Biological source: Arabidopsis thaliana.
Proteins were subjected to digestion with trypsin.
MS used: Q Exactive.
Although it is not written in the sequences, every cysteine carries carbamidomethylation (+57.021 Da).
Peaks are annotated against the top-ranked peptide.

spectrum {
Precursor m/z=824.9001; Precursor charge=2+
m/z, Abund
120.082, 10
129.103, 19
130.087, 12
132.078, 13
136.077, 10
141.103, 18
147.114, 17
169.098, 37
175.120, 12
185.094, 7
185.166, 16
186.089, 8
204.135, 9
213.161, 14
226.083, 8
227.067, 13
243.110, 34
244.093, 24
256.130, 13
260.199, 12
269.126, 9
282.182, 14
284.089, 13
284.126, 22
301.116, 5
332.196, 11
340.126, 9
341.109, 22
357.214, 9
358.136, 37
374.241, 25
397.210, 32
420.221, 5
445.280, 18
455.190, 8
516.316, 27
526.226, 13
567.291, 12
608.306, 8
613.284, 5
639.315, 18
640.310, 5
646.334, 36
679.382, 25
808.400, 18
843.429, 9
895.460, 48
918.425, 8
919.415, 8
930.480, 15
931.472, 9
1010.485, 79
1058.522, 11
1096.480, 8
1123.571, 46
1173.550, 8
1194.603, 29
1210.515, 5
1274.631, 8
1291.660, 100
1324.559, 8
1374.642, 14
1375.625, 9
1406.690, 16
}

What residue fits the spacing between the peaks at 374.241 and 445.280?
The observed gap, 71.039, agrees with the residue mass of alanine (A), 71.037.

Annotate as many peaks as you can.
| m/z | ion |
|---|---|
| 147.114 | y1 |
| 260.199 | y2 |
| 374.241 | y3 |
| 445.280 | y4 |
| 516.316 | y5 |
| 679.382 | y6 |
| 895.460 | y8 |
| 1010.485 | y9 |
| 1123.571 | y10 |
| 1194.603 | y11 |
| 1291.660 | y12 |
| 646.334 | y12(2+) |
| 1406.690 | y13 |
| 243.110 | b3 |
| 358.136 | b4 |
| 455.190 | b5 |
| 526.226 | b6 |
| 639.315 | b7 |
| 129.103 | y1-H2O |
| 130.087 | y1-NH3 |
| 357.214 | y3-NH3 |
| 1274.631 | y12-NH3 |
| 226.083 | b3-NH3 |
| 340.126 | b4-H2O |
| 341.109 | b4-NH3 |
| 141.103 | internal PA-CO |
| 169.098 | internal PA |
| 186.089 | internal GQ |
| 244.093 | internal QD |
| 282.182 | internal PAL |
| 284.126 | internal DPA |
| 301.116 | internal GQD |
| 397.210 | internal DPAL |
| 613.284 | internal PALDSE |
| 136.077 | Imm-Y |

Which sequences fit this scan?
GGQDPALDSEYAANLK
Estimated confidence: 99%
Lower-ranked matches: none found

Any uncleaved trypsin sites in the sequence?
Missed cleavages: none.